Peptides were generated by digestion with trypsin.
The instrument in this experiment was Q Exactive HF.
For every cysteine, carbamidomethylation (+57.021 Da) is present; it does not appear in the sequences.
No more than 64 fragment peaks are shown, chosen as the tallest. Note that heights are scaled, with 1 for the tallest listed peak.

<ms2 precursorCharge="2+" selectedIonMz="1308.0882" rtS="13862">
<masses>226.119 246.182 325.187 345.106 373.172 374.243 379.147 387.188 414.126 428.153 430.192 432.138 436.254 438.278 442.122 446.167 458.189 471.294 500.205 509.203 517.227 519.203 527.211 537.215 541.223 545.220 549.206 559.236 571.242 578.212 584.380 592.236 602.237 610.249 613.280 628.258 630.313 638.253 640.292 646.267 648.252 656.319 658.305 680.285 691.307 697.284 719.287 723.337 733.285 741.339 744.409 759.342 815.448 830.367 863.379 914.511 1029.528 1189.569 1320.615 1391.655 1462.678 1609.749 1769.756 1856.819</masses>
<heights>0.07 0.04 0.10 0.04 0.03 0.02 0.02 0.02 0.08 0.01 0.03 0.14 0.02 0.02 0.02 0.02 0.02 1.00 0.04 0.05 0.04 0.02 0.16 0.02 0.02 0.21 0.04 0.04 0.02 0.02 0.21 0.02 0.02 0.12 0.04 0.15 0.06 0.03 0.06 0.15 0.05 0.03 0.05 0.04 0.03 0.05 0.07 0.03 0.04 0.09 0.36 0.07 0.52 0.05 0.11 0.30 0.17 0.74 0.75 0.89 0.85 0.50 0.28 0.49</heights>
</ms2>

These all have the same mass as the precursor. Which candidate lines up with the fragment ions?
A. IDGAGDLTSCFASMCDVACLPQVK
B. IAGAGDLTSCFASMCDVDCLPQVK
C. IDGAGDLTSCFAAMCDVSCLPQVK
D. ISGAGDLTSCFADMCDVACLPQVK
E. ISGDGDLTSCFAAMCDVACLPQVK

Choice E, ISGDGDLTSCFAAMCDVACLPQVK. b and y ion matches: 10 for A, 5 for B, 5 for C, 10 for D and 20 for E.

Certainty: very high
Matched peaks: {"y2": 246.182, "y3": 374.243, "y4": 471.294, "y5": 584.380, "y6": 744.409, "y7": 815.448, "y8": 914.511, "y9": 1029.528, "y10": 1189.569, "y11": 1320.615, "y12": 1391.655, "y13": 1462.678, "y14": 1609.749, "y15": 1769.756, "y16": 1856.819, "b4": 373.172, "b5": 430.192, "b6": 545.220, "b7": 658.305, "b8": 759.342, "y13-NH3^2": 723.337, "b6-H2O": 527.211, "b7-H2O": 640.292, "b8-H2O": 741.339, "a6": 517.227, "a7": 630.313, "internal PQ": 226.119, "internal PQV": 325.187, "internal GDGD": 345.106, "internal CFA": 379.147, "internal GDLT": 387.188, "internal CDVA": 446.167}